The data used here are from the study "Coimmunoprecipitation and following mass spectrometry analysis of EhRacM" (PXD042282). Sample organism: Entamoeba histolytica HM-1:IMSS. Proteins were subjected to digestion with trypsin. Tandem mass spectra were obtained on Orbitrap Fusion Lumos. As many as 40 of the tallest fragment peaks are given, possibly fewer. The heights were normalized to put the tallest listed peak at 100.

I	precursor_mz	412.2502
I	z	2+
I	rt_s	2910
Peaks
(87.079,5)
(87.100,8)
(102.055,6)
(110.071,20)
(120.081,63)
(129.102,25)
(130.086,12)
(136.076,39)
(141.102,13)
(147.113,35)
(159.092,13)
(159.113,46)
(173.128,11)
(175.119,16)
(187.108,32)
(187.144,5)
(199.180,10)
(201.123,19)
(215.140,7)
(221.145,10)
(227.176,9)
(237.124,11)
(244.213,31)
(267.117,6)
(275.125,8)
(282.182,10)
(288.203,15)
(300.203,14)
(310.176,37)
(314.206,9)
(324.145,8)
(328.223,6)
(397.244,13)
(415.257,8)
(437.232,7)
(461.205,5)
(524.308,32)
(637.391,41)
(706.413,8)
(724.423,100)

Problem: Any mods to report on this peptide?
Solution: None.

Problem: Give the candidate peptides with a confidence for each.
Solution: VSLITYK
Posterior probability: 0.99

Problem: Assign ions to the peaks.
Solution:
129.102 y1-H2O
130.086 y1-NH3
136.076 Imm-Y
147.113 y1
159.113 a2
173.128 internal SL-CO
187.108 b2
187.144 internal IT-CO
199.180 internal LI-CO
201.123 internal SL
215.140 internal IT
227.176 internal LI
282.182 b3-H2O
310.176 y2
314.206 internal SLI
328.223 internal LIT
415.257 internal SLIT
524.308 y4
637.391 y5
706.413 y6-H2O
724.423 y6

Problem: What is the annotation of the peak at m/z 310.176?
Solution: The annotation at m/z 310.176 is y2, which stands for the last 2 residues (YK), charge 1+.

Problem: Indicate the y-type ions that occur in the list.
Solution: y1, y2, y4, y5 and y6.

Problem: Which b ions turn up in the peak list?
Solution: b2.